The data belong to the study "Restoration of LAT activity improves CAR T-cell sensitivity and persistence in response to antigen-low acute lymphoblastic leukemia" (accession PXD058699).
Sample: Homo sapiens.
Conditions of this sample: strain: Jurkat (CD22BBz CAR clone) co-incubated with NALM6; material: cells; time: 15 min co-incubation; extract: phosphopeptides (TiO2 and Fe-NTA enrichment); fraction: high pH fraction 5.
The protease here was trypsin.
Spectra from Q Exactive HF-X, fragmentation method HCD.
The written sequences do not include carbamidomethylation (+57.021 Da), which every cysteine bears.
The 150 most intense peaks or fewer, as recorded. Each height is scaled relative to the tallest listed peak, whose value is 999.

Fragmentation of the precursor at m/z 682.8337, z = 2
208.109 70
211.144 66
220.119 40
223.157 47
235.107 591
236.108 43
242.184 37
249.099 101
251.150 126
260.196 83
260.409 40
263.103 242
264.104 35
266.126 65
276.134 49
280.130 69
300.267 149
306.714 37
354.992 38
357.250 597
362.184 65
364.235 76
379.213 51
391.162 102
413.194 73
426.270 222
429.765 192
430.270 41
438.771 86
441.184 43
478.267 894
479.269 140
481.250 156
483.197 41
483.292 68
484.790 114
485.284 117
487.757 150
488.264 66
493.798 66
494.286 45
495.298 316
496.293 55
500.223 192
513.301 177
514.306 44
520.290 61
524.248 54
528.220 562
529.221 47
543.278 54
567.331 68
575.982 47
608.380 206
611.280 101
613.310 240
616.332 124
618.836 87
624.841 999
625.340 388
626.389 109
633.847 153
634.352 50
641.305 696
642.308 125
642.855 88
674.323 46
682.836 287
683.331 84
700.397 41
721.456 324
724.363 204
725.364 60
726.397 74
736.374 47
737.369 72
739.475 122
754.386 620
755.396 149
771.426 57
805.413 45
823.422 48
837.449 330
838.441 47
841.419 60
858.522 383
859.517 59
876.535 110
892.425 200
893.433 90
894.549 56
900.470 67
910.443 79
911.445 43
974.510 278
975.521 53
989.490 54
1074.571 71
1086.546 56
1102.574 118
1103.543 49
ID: DFQHLISS[Phospho]PLK (99%)
Modified residues: phosphorylation on S8; Chemical formula: C59H94N15O20P; Precursor error: -0.6 ppm; Bonds covered: 8 of 10; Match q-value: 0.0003; Source protein: Transcription termination factor 1 (TTF1, Q15361); Organism: Homo sapiens; Order not shown by the fragments: D1-F2, L10-K11
Peak labels: 211.144 = int PL | 223.157 = int HL-28 | 235.107 = a2 | 251.150 = int HL | 260.196 = y2 | 263.103 = b2 | 264.104 = b2 isotope | 266.126 = int QH | 276.134 = int FQ | 357.250 = y3 | 364.235 = int HLI | 391.162 = b3 | 413.194 = int FQH | 426.270 = y4-98 | 438.771 = y8-98^2 | 487.757 = y8^2 | 488.264 = y8^2 isotope | 500.223 = a4 | 513.301 = y5-98 | 514.306 = y5-98 isotope | 524.248 = y4 | 528.220 = b4 | 529.221 = b4 isotope | 543.278 = y9-17^2 | 611.280 = y5 | 613.310 = a5 | 626.389 = y6-98 | 633.847 = p-98^2 | 634.352 = p-98^2 isotope | 641.305 = b5 | 642.308 = b5 isotope | 674.323 = p-17^2 | 682.836 = p^2 | 724.363 = y6 | 725.364 = y6 isotope | 726.397 = a6 | 736.374 = b6-18 | 737.369 = b6-17 | 739.475 = y7-98 | 754.386 = b6 | 755.396 = b6 isotope | 837.449 = y7 | 841.419 = b7 | 876.535 = y8-98 | 910.443 = b8-98 | 911.445 = b8-98 isotope | 974.510 = y8 | 975.521 = y8 isotope | 1102.574 = y9